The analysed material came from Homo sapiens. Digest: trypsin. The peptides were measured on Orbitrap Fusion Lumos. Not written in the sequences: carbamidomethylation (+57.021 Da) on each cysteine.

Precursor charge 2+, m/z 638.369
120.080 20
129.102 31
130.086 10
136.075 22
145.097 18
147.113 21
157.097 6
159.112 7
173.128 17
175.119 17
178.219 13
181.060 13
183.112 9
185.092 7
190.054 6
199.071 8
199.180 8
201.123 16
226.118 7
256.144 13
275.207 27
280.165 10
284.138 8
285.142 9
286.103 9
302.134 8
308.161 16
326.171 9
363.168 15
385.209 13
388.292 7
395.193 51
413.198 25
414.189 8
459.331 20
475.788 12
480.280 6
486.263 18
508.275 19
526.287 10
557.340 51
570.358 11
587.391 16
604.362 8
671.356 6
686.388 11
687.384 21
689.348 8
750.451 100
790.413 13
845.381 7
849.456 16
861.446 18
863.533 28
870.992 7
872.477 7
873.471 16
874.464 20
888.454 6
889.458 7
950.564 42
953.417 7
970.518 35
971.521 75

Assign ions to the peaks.
y(1)+ +K = 147.113; y(2)+ +K = 275.207; y(3)+ +L = 388.292; y(4)+ +A = 459.331; y(5)+ +Q = 587.391; y(6)+ +Y = 750.451; y(7)+ +I = 863.533; y(8)+ +S = 950.564; y(8)++ = 475.788; b(3)+ +(pyro)-QTL = 326.171; b(4)+ +S = 413.198; b(5)+ +I = 526.287; b(6)+ +Y = 689.348; b(8)+ +QA = 888.454; y(1)-H2O+ = 129.102; y(1)-NH3+ = 130.086; y(5)-NH3+ = 570.358; b(3)-H2O+ = 308.161; b(4)-H2O+ = 395.193; b(5)-H2O+ = 508.275; a(2)+ = 185.092; a(4)+ = 385.209; LS-CO internal = 173.128; LS-H2O internal = 183.112; LS internal = 201.123; YQA internal = 363.168; imm. Y = 136.075; b(8)+ M+1 = 889.458

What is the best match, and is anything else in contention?
(pyro)-QTLSIYQALKK [99%]

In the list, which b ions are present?
b3, b4, b5, b6 and b8.